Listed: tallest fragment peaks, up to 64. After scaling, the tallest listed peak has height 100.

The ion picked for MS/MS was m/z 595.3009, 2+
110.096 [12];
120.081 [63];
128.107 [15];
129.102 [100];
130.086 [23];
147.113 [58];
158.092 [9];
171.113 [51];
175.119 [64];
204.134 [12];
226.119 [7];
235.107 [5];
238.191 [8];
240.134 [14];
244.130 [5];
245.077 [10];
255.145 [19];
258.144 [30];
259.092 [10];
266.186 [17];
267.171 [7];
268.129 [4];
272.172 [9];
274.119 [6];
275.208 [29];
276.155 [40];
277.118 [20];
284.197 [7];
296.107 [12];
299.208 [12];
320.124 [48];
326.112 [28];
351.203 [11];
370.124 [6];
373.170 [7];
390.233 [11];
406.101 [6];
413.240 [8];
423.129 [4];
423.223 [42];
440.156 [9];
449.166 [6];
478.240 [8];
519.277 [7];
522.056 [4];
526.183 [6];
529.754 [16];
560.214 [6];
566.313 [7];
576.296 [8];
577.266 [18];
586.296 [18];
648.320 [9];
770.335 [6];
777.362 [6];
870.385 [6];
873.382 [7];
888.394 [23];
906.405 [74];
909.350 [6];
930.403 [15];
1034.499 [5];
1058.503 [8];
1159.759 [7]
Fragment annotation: 128.107 a1+, 129.102 y1-H2O+, 130.086 y1-NH3+, 147.113 y1+, 266.186 b2-H2O+, 267.171 b2-NH3+, 275.208 y2+, 284.197 b2+, 373.170 int. EDK, 390.233 y3+, 413.240 b3+, 519.277 y4+, 586.296 precursor-H2O++, 648.320 y5+, 777.362 y6+, 888.394 y7-H2O+, 906.405 y7+, 1034.499 y8+
ID: (+42.01)-LKEEEEDKK - confident, 99%
Chemical formula: C50H84N12O21
Intensity explained: 37%
Protein: Calreticulin (CALR, P27797)
Protein positions: 367-375
Organism: Homo sapiens
Residues whose order the peaks leave open: none

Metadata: Material from Homo sapiens was analysed. Sample details: clinical group: histologically normal; time: adult; material: testis; extract: SDS-PAGE gel protein fractionation; method: gel fractionation, LTQ Orbitrap Elite; fraction: 13. Protease used: trypsin. The experiment used HCD for fragmentation.